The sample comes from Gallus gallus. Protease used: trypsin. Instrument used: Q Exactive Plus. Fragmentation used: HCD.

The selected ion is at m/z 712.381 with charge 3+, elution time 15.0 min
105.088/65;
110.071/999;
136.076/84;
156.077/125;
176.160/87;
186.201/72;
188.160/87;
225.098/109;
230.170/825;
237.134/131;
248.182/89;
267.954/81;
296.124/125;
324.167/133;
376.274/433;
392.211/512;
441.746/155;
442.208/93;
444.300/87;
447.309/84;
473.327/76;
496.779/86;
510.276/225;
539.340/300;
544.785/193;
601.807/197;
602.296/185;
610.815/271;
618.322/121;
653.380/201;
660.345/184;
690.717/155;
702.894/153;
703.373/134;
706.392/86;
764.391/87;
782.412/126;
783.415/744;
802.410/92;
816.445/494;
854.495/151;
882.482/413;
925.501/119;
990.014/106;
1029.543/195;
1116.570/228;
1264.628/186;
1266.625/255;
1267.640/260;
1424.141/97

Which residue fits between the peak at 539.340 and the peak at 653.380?
Between the peaks lies a gap of 114.040, matching asparagine (N), for which the residue mass is 114.043.

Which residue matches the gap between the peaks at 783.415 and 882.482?
The gap equals 99.067 and corresponds to valine (V), which has a residue mass of 99.068.

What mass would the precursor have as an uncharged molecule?
The calculation (m/z − 1.00728) × 3 returns 2134.121 Da.

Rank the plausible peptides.
[TMT6plex]-LTSHDVHSNVYNYK[TMT6plex] (very high, 99%)

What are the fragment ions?
imm(H) (110.071); imm(Y) (136.076); int. SH (225.098); whole tag (230.170); int. VH (237.134); int. VHS (324.167); y1 (376.274); b5(2+) (392.211); b6(2+) (441.746); b2 (444.300); b7(2+) (510.276); y2 (539.340); b8-H2O(2+) (544.785); b9-H2O(2+) (601.807); b9-NH3(2+) (602.296); b9(2+) (610.815); y8-H2O(2+) (618.322); y3 (653.380); b10(2+) (660.345); b5 (783.415); y4 (816.445); a6 (854.495); b6 (882.482); y6 (1029.543); y7 (1116.570)

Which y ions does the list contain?
y1, y2, y3, y4, y6 and y7.

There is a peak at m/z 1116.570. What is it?
The m/z 1116.570 peak is y7, meaning the last 7 residues (SNVYNYK), charge 1+.

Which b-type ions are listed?
b2, b5, b6, b7, b9 and b10.

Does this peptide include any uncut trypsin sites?
The peptide contains none.